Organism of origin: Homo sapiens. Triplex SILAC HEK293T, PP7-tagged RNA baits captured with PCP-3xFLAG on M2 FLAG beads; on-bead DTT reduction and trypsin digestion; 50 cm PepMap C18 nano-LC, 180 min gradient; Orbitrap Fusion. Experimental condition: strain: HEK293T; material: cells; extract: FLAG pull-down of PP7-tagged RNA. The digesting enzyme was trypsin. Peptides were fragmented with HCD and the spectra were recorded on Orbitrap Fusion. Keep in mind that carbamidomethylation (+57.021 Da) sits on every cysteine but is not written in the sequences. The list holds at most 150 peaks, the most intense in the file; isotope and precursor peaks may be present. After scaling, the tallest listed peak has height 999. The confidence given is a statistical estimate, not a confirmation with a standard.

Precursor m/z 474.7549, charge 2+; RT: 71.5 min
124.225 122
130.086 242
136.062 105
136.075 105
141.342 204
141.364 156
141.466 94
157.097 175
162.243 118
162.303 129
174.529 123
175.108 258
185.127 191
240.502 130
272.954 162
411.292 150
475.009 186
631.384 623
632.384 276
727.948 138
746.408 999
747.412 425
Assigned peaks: 136.075 immonium Y, 175.108 a2, 185.127 y1, 411.292 y3, 631.384 y5, 632.384 y5 iso1, 746.408 y6, 747.412 y6 iso1
Candidate: TTDGYLLR(+10) - high, 99%
Mods: a heavy SILAC label on R8
Calculated monoisotopic mass: 947.4952 Da
Bonds covered: 4 of 7
From protein: Small ribosomal subunit protein eS1 (RPS3A, P61247)
Protein positions: 129-136
Organism: Homo sapiens